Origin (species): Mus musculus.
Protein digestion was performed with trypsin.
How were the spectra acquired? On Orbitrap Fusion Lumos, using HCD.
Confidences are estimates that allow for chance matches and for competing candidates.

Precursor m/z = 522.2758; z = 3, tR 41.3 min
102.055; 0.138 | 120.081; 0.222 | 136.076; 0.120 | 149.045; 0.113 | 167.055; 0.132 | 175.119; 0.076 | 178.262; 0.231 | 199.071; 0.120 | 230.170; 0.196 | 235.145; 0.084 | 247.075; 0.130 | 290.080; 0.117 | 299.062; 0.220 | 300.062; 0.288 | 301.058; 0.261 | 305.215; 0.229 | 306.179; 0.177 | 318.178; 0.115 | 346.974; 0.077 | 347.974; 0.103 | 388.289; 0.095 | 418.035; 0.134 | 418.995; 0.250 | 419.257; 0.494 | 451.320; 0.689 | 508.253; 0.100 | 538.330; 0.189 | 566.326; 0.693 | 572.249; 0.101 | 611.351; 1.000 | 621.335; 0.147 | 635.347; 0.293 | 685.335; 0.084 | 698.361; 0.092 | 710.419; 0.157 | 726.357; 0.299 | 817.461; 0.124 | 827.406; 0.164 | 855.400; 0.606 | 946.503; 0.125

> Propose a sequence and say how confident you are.
1. [+304.2071]-GGFC[+57.0215]EVC[+57.0215]K[+304.2071] (99%)

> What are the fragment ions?
immonium E (102.055), immonium F (120.081), C[+57.0215]E internal (290.080), cleaved tag (305.215), y2^2 (306.179), b2 (419.257), y1 (451.320), a3 (538.330), b3 (566.326), y2 (611.351), a4 (698.361), y3 (710.419), b4 (726.357), a5 (827.406), b5 (855.400)

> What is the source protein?
Prosaposin (Psap, Q61207), residues 439 to 446.

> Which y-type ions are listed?
y1, y2 and y3.

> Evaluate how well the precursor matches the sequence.
The theoretical m/z is 522.2751, which gives an error of +1.3 ppm.

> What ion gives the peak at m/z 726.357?
The peak at m/z 726.357 is b4: the first 4 residues (GGFC), charge 1+.